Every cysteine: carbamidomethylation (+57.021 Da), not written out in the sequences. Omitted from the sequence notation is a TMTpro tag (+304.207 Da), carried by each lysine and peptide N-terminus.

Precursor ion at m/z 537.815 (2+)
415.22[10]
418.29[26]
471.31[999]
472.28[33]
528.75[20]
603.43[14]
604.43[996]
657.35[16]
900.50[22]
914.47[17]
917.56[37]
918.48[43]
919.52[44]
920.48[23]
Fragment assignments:
471.31	y5
657.35	y7 +AD
418.29	b1 +L
604.43	b3 +AD
900.50	b7
528.75	precursor-H2O²⁺
Interpretation: LADPAGAR [very likely]
Modifications: only the fixed ones; Elemental formula: C40[13C]7H80N12[15N]2O14; Matched intensity: 90%; Cleavages seen: 3 of 7; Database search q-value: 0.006; Organism: Streptomyces formicae; Residues the ladder does not order: A2-D3, P4-A7

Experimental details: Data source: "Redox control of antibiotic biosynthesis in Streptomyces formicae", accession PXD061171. The sample was obtained from Streptomyces formicae. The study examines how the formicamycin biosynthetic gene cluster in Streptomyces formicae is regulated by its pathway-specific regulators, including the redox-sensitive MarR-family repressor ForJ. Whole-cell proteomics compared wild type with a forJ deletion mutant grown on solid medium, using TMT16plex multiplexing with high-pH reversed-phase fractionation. Sample details: material: whole-cell biomass; medium: SFM agar; time: 5 days growth. Proteolysis was carried out with trypsin. Run on Orbitrap Eclipse, fragmented with CID. The fragment scans are low resolution (about ±0.5 m/z).